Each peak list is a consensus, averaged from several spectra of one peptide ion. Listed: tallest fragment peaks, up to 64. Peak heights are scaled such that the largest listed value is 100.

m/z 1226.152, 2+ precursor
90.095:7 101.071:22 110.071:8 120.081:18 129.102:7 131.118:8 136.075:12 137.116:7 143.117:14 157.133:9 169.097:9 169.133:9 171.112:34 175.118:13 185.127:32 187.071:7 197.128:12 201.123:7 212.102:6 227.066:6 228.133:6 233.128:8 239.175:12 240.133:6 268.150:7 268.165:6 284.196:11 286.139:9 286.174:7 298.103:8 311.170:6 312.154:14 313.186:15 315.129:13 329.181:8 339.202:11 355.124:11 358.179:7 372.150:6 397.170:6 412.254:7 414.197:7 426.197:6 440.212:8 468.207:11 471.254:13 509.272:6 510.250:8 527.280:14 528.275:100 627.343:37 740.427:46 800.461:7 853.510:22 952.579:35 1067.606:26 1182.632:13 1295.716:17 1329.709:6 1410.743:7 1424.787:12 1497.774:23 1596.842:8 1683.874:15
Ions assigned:
m/z 185.127: y(1)
m/z 286.174: y(2)
m/z 471.254: y(4)
m/z 528.275: y(5)
m/z 627.343: y(6)
m/z 740.427: y(7)
m/z 853.510: y(8)
m/z 952.579: y(9)
m/z 1067.606: y(10)
m/z 1182.632: y(11)
m/z 1295.716: y(12)
m/z 1410.743: y(13)
m/z 1497.774: y(14)
m/z 1596.842: y(15)
m/z 1683.874: y(16)
m/z 171.112: b(2)
m/z 284.196: b(3)
m/z 412.254: b(4)
m/z 527.280: b(5)
m/z 268.165: y(2)-H2O
m/z 509.272: b(5)-H2O
m/z 510.250: b(5)-NH3
m/z 143.117: a(2)
m/z 187.071: int(DA)
m/z 201.123: int(LS)
m/z 313.186: int(ALQ)
m/z 315.129: int(QDA)
m/z 329.181: int(AGLS)
m/z 372.150: int(QDAG)
m/z 101.071: immonium Q
Peptide call: VALQDAGLSVSDIDDVILVGGQTR(+10), confident
Modified residues: a heavy SILAC label on R24
Chemical formula: C98[13C]6H177N25[15N]4O38
Calculated mass: 2450.2892 Da
Intensity explained: 66%
Backbone bonds with an ion: 19 of 23
Source protein: Chaperone protein DnaK (dnaK, P0A6Y8)
Protein positions: 322-345

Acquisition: The sample comes from Escherichia coli. Fragmentation was carried out by HCD.